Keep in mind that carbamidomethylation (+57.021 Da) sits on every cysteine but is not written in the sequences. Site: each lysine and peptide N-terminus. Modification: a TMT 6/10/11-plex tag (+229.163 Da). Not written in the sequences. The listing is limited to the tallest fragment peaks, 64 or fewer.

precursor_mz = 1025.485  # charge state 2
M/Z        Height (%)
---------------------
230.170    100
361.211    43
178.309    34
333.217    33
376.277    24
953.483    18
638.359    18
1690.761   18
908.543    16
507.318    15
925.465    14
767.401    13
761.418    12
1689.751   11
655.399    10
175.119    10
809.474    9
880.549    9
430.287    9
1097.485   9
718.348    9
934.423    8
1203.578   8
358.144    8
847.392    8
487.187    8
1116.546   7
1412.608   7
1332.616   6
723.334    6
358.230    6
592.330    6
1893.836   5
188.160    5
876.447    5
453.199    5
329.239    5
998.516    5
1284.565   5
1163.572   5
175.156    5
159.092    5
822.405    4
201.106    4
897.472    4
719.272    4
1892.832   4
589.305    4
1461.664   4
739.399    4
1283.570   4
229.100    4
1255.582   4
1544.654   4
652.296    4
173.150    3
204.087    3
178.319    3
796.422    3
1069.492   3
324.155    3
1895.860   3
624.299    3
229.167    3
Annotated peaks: {"376.28": "y1 +K", "507.32": "y2 +M", "638.36": "y3 +M", "767.40": "y4 +E", "953.48": "y5 +W", "1116.55": "y6 +Y", "1203.58": "y7 +S", "1332.62": "y8 +E", "1461.66": "y9 +E", "1689.75": "y11 +PM", "361.21": "b1 +M", "589.31": "b3 +PM", "718.35": "b4 +E", "847.39": "b5 +E", "934.42": "b6 +S", "1097.49": "b7 +Y", "1283.57": "b8 +W", "1412.61": "b9 +E", "333.22": "a1", "1069.49": "a7", "358.14": "int PME", "487.19": "int PMEE", "159.09": "immonium W", "230.17": "intact tag", "1284.57": "b8 iso1", "1690.76": "y11 iso1"}
Top candidate: MPMEESYWEMMK (0.99)
Molecular formula: C85[13C]8H142N16[15N]2O25S4
Cleavages seen: 10 of 11
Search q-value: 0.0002
Measured neutral mass: 2048.955 Da

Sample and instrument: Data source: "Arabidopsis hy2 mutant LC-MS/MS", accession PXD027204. The biological source of the sample is Arabidopsis thaliana. Experimental condition: strain: Col-4; material: seedlings; genotype: wild type; medium: half-strength Murashige and Skoog, 1% sucrose, agar; fraction: 5. Proteins were cut into peptides with trypsin. MS instrument: Orbitrap Fusion Lumos | fragmentation: HCD.